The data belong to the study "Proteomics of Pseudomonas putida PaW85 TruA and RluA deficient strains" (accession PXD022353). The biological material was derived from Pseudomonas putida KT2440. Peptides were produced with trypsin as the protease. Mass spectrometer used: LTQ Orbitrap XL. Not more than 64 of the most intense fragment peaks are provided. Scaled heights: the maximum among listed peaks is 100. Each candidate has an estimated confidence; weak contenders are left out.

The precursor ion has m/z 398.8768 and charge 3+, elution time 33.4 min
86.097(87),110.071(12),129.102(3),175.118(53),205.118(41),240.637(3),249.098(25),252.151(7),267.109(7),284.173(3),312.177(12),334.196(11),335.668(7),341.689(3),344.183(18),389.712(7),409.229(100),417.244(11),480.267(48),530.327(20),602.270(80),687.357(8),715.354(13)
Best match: MREQGIAPHR
Reliability: low
Competing matches: MREQGLAPHR (low)
Mass alone cannot separate the I and L versions.
Precursor neutral mass: 1193.609 Da
Matched peaks, assuming the first:
y3	409.229
Imm-L/I	86.097
b5	602.270
y1	175.118
y4	480.267
y3 2+	205.118
b6	715.354
y2	312.177
Imm-H	110.071
a6	687.357
y4 2+	240.637